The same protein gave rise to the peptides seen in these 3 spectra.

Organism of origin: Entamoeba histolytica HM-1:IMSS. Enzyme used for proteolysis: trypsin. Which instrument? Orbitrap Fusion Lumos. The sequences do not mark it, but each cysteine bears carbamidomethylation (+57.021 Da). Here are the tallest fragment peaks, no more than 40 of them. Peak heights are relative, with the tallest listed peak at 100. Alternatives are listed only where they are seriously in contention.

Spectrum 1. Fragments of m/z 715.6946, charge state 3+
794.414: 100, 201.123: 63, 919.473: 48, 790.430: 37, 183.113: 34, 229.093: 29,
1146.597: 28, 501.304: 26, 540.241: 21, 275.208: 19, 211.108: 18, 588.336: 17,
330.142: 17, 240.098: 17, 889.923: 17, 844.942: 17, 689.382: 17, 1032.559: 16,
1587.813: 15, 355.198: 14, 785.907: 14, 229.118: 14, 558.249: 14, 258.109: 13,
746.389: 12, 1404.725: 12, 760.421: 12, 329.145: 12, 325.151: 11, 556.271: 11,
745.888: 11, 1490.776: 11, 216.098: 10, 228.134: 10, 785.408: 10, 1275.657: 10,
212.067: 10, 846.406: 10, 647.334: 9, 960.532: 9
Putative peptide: EVNNTPSGSINIETTSPEKK
How sure: confident, 99%
Fragment annotation: y2 275.208; y4 501.304; y5 588.336; y6 689.382; y7 790.430; y8 919.473; y9 1032.559; y10 1146.597; y14 1490.776; y14(2+) 745.888; y15 1587.813; y15(2+) 794.414; y16(2+) 844.942; b2 229.118; b5 558.249; y15-18(2+) 785.408; y15-17(2+) 785.907; b2-18 211.108; b3-18 325.151; b5-18 540.241; a2 201.123; internal-NT 216.098; internal-IN 228.134; internal-NN 229.093; internal-PSGS 329.145; internal-NNT 330.142; internal-PEK 355.198; internal-PSGSIN 556.271; y14(2+) iso1 746.389

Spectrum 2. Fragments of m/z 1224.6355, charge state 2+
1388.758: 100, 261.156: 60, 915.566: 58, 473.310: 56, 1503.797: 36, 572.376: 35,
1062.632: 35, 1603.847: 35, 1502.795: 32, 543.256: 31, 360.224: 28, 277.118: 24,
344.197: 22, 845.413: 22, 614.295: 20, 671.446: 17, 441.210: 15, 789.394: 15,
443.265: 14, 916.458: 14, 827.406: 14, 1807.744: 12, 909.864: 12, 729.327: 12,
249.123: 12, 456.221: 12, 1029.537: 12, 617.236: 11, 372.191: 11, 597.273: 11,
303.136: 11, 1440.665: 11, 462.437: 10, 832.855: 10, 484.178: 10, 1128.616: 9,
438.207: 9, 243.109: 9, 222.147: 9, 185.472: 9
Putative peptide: EFLNGANVTNPNDFPFVVLVNK
How sure: confident, 99%
Fragment annotation: y2 261.156; y3 360.224; y4 473.310; y5 572.376; y6 671.446; y8 915.566; y9 1062.632; y12 1388.758; y13 1502.795; y14 1603.847; b2 277.118; b8 845.413; b3-18 372.191; b5-18 543.256; b6-18 614.295; b8-18 827.406; a2 249.123; internal-NGA 243.109; internal-PFV 344.197; internal-PFVV 443.265; y13 iso1 1503.797

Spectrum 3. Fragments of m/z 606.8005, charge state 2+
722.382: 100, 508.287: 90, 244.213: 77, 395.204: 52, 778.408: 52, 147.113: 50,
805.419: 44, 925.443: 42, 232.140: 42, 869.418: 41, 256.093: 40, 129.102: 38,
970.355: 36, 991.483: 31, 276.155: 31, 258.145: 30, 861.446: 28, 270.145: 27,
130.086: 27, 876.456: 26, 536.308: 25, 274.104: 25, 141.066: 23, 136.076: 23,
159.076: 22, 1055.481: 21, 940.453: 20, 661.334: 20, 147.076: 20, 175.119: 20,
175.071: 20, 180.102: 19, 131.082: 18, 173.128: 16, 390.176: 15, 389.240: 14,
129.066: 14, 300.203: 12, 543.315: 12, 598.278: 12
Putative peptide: SSLM(+15.99)NQFIEK
How sure: confident, 99%
Fragment annotation: y1 147.113; y2 276.155; y3 389.240; y4 536.308; y6 778.408; y7 925.443; b2 175.071; y1-18 129.102; y1-17 130.086; y2-18 258.145; y7-64 861.446; b3-18 270.145; a2 147.076; internal-NQF 390.176
Likely also present: GTDAM(+15.99)DVLYGR/2 at m/z 607.28, with b2 159.076; y1 175.119; y2 232.140; b3 274.104; y3 395.204; y4 508.287; y6 722.382; y7 869.418; y8 940.453; y9 1055.481

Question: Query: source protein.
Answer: Ras-related protein Rab-7b (EHI_169280, A0A8U0WP57).

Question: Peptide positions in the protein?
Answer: SSLMNQFIEK (24-33), EFLNGANVTNPNDFPFVVLVNK (107-128), EVNNTPSGSINIETTSPEKK (183-202).

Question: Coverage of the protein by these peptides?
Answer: Of the 207 residues in the protein, the peptides cover 52, or 25%.